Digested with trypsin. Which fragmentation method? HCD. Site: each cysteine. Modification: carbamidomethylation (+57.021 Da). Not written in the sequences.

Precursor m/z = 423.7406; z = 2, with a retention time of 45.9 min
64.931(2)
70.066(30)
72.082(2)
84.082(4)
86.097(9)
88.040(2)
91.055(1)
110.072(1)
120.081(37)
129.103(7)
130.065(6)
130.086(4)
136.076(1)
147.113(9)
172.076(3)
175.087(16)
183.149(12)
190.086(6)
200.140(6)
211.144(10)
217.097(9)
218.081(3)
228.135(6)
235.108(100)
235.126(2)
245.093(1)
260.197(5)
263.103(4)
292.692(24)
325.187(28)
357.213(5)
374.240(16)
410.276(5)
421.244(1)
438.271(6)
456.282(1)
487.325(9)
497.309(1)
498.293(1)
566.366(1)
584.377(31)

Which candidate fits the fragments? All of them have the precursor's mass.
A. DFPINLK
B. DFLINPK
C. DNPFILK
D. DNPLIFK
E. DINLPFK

Candidate A.

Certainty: very strong
Peak annotations: y1 at 147.113, y2 at 260.197, y3 at 374.240, y4 at 487.325, y5 at 584.377, y5++ at 292.692, b2 at 263.103, y1-H2O at 129.103, y1-NH3 at 130.086, y3-NH3 at 357.213, b2-H2O at 245.093, a1 at 88.040, a2 at 235.108, int PI-CO at 183.149, int IN-CO at 200.140, int PI at 211.144, int IN at 228.135, int PIN at 325.187, int PINL at 438.271, imm P at 70.066, imm K-NH3 at 84.082, imm L/I at 86.097, imm F at 120.081